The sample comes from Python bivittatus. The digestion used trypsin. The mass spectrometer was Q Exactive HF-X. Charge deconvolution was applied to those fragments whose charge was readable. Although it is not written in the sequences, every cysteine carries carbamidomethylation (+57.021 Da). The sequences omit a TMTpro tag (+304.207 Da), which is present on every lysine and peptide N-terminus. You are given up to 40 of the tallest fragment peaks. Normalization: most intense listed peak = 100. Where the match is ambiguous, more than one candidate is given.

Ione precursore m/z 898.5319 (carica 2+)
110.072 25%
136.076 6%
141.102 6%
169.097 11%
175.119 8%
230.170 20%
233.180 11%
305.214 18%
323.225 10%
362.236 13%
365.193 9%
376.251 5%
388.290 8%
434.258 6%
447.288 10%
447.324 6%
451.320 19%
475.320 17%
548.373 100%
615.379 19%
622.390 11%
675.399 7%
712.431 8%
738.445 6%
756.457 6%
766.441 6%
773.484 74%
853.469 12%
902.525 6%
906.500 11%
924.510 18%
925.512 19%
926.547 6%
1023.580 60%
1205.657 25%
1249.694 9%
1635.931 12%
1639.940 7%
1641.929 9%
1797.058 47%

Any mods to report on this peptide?
No, none to report.

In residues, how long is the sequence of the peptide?
It contains 12 residues.

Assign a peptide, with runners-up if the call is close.
GIFGSSAVPQPK [very strong]

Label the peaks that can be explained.
mz,ion
451.320,y1 +K
548.373,y2 +P
773.484,y4 +PQ
362.236,b1 +G
475.320,b2 +I
622.390,b3 +F
766.441,b5 +GS
853.469,b6 +S
924.510,b7 +A
1023.580,b8 +V
756.457,y4-NH3
906.500,b7-H2O
447.324,a2
738.445,a5
305.214,intact tag
925.512,b7 isotope